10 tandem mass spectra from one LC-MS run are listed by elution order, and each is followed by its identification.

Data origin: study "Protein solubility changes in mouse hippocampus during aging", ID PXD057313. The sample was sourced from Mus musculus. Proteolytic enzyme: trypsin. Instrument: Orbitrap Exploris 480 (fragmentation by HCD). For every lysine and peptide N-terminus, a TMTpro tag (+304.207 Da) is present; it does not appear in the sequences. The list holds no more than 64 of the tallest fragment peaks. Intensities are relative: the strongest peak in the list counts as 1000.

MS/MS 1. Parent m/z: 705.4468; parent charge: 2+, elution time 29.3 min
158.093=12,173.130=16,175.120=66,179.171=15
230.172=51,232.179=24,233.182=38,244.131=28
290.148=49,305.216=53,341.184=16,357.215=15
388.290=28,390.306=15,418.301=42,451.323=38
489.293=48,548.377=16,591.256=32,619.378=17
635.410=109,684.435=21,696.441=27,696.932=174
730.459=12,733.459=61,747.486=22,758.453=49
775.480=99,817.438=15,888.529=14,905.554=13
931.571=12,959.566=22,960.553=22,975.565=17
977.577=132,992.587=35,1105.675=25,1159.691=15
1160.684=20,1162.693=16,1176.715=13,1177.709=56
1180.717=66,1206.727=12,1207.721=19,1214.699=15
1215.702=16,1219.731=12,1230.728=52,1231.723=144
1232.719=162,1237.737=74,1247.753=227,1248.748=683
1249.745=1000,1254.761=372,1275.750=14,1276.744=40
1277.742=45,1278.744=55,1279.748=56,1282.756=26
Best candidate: LSNRPSK
Probability: 90%
Monoisotopic mass: 1408.8647 Da
Backbone bonds with an ion: 5 of 6
Protein match: Phosphatase and actin regulator 1 (Phactr1, Q2M3X8)
Position in protein: 428-434
Peaks accounted for:
696.932	precursor-NH3++
635.410	y3
775.480	b4
305.216	intact tag
758.453	b4-NH3
418.301	b1
451.323	y1
992.587	y6
696.441	precursor-H2O++
747.486	a4
959.566	b6
619.378	b3
975.565	y6-NH3
390.306	a1
888.529	y5-NH3
905.554	y5
931.571	a6

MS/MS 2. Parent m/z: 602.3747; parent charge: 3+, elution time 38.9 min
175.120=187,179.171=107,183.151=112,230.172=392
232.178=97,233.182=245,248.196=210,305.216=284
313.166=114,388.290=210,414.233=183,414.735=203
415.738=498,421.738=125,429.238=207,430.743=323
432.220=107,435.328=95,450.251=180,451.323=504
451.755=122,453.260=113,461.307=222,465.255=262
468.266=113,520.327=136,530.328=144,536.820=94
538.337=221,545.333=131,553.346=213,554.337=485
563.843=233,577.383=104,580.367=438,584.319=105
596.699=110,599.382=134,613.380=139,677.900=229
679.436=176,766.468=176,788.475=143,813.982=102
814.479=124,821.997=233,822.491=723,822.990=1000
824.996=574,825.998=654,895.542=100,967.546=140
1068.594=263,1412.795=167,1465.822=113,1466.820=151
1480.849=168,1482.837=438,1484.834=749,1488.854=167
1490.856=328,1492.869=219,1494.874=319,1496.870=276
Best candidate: KTSNSVEK
Probability: 99%
Monoisotopic mass: 1804.0876 Da
Backbone bonds with an ion: 6 of 7
Protein match: Brain enriched myelin associated protein 1 (Bcas1, F7BNZ5)
Position in protein: 261-268
Peaks accounted for:
451.323	y1
580.367	y2
305.216	intact tag
1068.594	y7
563.843	b5++
677.900	b7++
679.436	y3
766.468	y4
967.546	y6
613.380	b6++
520.327	b4++
596.699	precursor-NH3+++

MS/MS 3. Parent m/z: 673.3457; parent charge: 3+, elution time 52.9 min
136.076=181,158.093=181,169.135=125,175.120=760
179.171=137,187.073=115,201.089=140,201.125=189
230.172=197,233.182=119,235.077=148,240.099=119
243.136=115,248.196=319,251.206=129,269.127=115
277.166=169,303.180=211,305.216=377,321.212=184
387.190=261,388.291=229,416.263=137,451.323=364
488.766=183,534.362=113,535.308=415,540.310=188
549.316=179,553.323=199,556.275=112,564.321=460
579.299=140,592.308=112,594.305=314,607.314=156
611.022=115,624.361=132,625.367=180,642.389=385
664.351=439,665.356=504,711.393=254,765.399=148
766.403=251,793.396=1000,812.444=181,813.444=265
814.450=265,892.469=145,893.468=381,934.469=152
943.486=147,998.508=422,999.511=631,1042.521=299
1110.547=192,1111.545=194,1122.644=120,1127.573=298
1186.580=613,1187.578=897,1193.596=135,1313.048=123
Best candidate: TEEEVQGETSAHIQR
Probability: 99%
Monoisotopic mass: 2017.0037 Da
Backbone bonds with an ion: 12 of 14
Protein match: Sodium/hydrogen exchanger 9B2 (Slc9b2, Q5BKR2)
Position in protein: 524-538
Peaks accounted for:
793.396	b4
175.120	y1
664.351	b3
998.508	y9
535.308	b2
305.216	intact tag
711.393	y6
303.180	y2
553.323	y4
812.444	y7
158.093	y1-NH3
277.166	y4++
765.399	a4
892.469	b5
416.263	y3
624.361	y5

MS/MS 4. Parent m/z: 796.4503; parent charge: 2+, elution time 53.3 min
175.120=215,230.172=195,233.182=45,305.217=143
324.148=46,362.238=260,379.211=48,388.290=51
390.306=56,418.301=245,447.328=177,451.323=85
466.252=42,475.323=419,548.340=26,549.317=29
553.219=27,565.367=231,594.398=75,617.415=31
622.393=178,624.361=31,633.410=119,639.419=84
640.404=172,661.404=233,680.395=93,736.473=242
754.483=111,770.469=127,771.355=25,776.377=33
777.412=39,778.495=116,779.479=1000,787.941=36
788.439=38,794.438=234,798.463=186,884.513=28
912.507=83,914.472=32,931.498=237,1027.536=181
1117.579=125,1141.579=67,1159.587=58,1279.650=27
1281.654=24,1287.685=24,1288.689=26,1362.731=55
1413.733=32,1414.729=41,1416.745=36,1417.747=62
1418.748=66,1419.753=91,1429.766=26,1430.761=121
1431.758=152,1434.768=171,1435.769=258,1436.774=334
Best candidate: GIWHNDNK
Probability: 99%
Monoisotopic mass: 1590.8764 Da
Backbone bonds with an ion: 7 of 7
Peaks accounted for:
475.323	b2
362.238	b1
931.498	y5
794.438	y4
661.404	b3
565.367	y2
798.463	b4
1027.536	b6
447.328	a2
305.217	intact tag
770.469	a4
1117.579	y6
633.410	a3
680.395	y3
451.323	y1
912.507	b5
1141.579	b7
466.252	y5++
777.412	y4-NH3
788.439	precursor-NH3++ iso1
787.941	precursor-NH3++
914.472	y5-NH3
884.513	a5
553.219	WHND internal
548.340	y2-NH3

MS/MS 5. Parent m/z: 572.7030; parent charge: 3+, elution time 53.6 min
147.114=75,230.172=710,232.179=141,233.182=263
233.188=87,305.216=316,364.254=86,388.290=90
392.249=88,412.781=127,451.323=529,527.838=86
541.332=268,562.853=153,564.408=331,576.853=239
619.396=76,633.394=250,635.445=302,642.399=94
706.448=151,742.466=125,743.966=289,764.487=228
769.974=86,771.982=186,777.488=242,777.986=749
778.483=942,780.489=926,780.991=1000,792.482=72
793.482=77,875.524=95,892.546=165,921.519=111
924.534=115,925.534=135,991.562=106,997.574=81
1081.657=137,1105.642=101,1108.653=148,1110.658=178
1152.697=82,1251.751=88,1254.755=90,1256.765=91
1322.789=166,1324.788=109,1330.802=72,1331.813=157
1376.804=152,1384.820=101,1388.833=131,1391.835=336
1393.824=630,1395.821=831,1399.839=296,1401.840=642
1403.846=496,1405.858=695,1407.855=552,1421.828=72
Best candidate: SKQEALK
Probability: 99%
Monoisotopic mass: 1715.0763 Da
Backbone bonds with an ion: 6 of 6
Peaks accounted for:
451.323	y1
564.408	y2
305.216	intact tag
635.445	y3
541.332	b4++
633.394	b6++
576.853	b5++
764.487	y4
892.546	y5
1081.657	b4
412.781	b2++
875.524	y5-NH3
392.249	b1
364.254	a1
1152.697	b5

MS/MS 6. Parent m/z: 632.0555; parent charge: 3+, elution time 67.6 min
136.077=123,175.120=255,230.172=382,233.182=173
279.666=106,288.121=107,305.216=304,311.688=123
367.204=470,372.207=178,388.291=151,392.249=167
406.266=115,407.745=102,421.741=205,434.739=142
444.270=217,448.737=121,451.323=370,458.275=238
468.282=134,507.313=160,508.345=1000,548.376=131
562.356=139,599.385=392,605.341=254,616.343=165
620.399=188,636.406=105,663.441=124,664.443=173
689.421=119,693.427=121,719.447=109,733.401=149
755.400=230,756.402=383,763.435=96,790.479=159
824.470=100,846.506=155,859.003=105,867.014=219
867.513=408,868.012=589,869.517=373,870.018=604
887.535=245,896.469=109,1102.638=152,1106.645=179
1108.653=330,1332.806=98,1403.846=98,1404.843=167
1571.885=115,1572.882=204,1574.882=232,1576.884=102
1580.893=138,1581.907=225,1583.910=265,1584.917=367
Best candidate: SVAGGSLQKPVSR
Probability: 90%
Monoisotopic mass: 1893.1293 Da
Backbone bonds with an ion: 6 of 12
Protein match: Proline rich 36 (Prr36, E9PV26)
Position in protein: 265-277
Peaks accounted for:
305.216	intact tag
175.120	y1
458.275	y4
392.249	b1
562.356	b3
1332.806	y10
1403.846	y11
763.435	b6

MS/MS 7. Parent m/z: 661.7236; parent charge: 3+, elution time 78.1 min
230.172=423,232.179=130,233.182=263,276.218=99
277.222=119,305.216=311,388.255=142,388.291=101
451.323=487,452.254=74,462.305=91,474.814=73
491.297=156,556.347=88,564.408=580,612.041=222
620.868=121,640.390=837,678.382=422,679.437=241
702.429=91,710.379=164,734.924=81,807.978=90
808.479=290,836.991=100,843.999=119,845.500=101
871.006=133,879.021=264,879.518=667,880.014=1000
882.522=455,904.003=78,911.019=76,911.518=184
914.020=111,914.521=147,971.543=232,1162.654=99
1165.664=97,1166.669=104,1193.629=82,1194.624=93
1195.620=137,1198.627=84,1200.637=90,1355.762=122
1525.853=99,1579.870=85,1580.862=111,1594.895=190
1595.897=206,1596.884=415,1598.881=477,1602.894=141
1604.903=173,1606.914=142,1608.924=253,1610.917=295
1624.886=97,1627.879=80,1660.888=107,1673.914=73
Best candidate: M(ox)QKYEDIK
Probability: 99%
Monoisotopic mass: 1982.1328 Da
Backbone bonds with an ion: 7 of 7
Protein match: Neuronal membrane glycoprotein M6-a (Gpm6a, P35802)
Position in protein: 248-255
Peaks accounted for:
640.390	precursor-CH4SO+++
564.408	y2
451.323	y1
305.216	intact tag
808.479	y4
679.437	y3
971.543	y5
710.379	b6++
1355.762	b6-CH4SO
702.429	y6++
452.254	b1

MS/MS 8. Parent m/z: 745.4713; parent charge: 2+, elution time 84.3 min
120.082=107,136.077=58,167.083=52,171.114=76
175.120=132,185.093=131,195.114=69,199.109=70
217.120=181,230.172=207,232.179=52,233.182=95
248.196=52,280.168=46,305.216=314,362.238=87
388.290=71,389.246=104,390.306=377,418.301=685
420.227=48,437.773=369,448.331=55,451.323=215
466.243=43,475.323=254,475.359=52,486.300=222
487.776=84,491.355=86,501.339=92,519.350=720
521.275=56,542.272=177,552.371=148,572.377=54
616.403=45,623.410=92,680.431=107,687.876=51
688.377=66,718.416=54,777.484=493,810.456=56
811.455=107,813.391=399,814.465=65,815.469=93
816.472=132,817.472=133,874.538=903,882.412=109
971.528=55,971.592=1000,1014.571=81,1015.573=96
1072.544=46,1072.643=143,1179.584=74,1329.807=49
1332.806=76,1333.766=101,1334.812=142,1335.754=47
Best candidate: ITPPPGATK
Probability: 99%
Monoisotopic mass: 1488.9161 Da
Backbone bonds with an ion: 8 of 8
Protein match: Methenyltetrahydrofolate synthase domain-containing protein (Mthfsd, Q3URQ7)
Position in protein: 98-106
Peaks accounted for:
971.592	y7
874.538	y6
519.350	b2
418.301	b1
777.484	y5
390.306	a1
437.773	y6++
305.216	intact tag
486.300	y7++
451.323	y1
552.371	y2
1072.643	y8
680.431	y4
389.246	y5++
501.339	b2-H2O
623.410	y3
491.355	a2
171.114	TP-CO internal
199.109	TP internal
195.114	PP internal
521.275	PPPGAT internal
420.227	PPPGA internal
616.403	b3

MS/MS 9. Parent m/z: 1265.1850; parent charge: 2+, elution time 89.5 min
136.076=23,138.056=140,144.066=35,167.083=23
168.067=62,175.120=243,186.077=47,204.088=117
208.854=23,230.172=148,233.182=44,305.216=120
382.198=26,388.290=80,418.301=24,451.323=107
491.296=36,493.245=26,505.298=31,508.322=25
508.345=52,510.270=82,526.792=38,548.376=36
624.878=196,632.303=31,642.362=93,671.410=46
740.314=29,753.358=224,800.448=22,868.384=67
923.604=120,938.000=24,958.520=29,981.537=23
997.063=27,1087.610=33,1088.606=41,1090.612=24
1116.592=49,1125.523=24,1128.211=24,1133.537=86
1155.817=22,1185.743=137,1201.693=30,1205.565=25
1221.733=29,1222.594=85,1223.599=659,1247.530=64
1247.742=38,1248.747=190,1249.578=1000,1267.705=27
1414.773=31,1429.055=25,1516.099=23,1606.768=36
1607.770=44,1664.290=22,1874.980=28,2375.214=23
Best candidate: WKPDYDSAASEYGK
Probability: 90%
Monoisotopic mass: 2528.3369 Da
Backbone bonds with an ion: 8 of 13
Protein match: Gamma-soluble NSF attachment protein (Napg, Q9CWZ7)
Position in protein: 27-40
Peaks accounted for:
923.604	b2
305.216	intact tag
451.323	y1
508.345	y2
1116.592	y8
671.410	y3
1607.770	y12 iso1
491.296	b1
1606.768	y12
958.520	y6
136.076	imm Y
800.448	y4

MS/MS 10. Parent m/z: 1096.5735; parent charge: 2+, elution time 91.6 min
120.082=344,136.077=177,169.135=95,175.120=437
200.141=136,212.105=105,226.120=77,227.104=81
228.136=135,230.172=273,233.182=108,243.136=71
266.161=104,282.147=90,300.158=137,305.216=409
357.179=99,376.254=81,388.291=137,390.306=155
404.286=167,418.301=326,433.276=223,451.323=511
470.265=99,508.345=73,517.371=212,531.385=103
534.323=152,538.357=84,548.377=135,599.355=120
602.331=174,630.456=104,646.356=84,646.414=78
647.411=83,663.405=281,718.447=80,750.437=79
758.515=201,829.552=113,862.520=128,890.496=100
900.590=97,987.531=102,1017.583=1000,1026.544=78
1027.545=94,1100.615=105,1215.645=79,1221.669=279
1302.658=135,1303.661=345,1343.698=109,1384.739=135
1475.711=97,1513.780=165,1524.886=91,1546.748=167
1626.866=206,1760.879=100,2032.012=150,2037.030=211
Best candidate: QTIAGDFEYFLNLNSR
Probability: 90%
Monoisotopic mass: 2191.1234 Da
Backbone bonds with an ion: 7 of 15
Peaks accounted for:
175.120	y1
305.216	intact tag
120.082	imm F
433.276	b1
136.077	imm Y
534.323	b2
1302.658	y10
890.496	b6
1027.545	y8 iso1
647.411	b3
718.447	b4
1026.544	y8